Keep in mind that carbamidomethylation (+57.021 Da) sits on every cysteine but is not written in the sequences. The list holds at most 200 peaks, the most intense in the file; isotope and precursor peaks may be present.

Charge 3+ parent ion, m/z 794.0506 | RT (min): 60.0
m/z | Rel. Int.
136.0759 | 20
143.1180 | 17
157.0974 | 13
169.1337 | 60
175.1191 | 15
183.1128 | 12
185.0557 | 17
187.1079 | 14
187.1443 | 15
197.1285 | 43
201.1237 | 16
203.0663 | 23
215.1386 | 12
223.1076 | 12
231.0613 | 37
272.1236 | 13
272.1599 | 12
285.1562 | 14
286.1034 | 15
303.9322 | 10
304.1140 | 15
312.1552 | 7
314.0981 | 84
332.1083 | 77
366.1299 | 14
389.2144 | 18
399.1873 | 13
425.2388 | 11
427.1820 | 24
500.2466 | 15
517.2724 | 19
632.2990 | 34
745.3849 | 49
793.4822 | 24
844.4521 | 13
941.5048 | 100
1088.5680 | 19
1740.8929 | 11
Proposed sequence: DDTIMATGSEVTAFPVLDQNQK 90%
Modifications: none | Calculated monoisotopic mass: 2379.1264 Da | Precursor mass error: +1.5 ppm | Backbone bonds with an ion: 9 of 21 | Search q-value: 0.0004 | Residues whose order the peaks leave open: I4-A13, N20-K22
Peak annotations:
389.2144	y3
517.2724	y4
632.2990	y5
745.3849	y6
844.4521	y7
941.5048	y8
1088.5680	y9
231.0613	b2
332.1083	b3
500.2466	y4-NH3
314.0981	b3-H2O
427.1820	b4-H2O
203.0663	a2
304.1140	a3
169.1337	int PV-CO
183.1128	int VT-H2O
187.1443	int TI-CO
197.1285	int PV
201.1237	int VT
215.1386	int TI
272.1599	int VTA
425.2388	int PVLD

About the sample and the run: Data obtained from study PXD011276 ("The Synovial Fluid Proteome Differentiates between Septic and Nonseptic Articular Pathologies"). Sample origin: Equus caballus. Protease for the digest: trypsin. Tandem mass spectra were obtained on Q Exactive.